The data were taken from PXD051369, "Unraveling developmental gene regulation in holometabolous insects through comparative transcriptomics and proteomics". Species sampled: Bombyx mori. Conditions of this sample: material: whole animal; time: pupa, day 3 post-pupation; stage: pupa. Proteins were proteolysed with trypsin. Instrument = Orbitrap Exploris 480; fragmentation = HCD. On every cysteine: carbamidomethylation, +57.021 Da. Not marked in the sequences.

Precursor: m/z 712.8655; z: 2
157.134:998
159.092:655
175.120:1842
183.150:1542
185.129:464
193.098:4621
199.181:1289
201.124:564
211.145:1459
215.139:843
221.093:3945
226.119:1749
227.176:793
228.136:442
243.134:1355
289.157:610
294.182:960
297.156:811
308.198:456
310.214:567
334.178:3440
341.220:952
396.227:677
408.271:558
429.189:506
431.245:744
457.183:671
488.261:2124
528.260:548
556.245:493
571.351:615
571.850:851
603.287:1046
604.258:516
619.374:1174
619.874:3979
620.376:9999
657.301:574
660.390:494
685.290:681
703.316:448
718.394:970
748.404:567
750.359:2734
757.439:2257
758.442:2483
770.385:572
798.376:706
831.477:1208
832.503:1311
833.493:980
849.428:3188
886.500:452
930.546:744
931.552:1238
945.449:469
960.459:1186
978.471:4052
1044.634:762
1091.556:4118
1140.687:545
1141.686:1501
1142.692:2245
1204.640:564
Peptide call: GYILEVFDGHFK [99%]
Mods: none; Elemental formula: C69H97N15O18; Calculated mass: 1423.7136 Da; Explained intensity: 36%; From protein: Homogentisate 1,2-dioxygenase (101747176, A0A8R2AMS2); Position in protein: 197-208
Peaks accounted for:
157.134:998 ?
159.092:655 ?
175.120:1842 ?
183.150:1542 ?
185.129:464 ?
193.098:4621 a2
199.181:1289 ?
201.124:564 ?
211.145:1459 ?
215.139:843 ?
221.093:3945 b2
226.119:1749 ?
227.176:793 ?
228.136:442 ?
243.134:1355 ?
289.157:610 ?
294.182:960 y2
297.156:811 ?
308.198:456 ?
310.214:567 ?
334.178:3440 b3
341.220:952 ?
396.227:677 ?
408.271:558 ?
429.189:506 ?
431.245:744 y3
457.183:671 int FDGH
488.261:2124 y4
528.260:548 ?
556.245:493 ?
571.351:615 ?
571.850:851 ?
603.287:1046 y5
604.258:516 ?
619.374:1174 ?
619.874:3979 ?
620.376:9999 ?
657.301:574 ?
660.390:494 ?
685.290:681 ?
703.316:448 ?
718.394:970 ?
748.404:567 ?
750.359:2734 y6
757.439:2257 ?
758.442:2483 ?
770.385:572 ?
798.376:706 ?
831.477:1208 ?
832.503:1311 ?
833.493:980 ?
849.428:3188 y7
886.500:452 ?
930.546:744 ?
931.552:1238 ?
945.449:469 ?
960.459:1186 y8-H2O
978.471:4052 y8
1044.634:762 ?
1091.556:4118 y9
1140.687:545 ?
1141.686:1501 ?
1142.692:2245 ?
1204.640:564 y10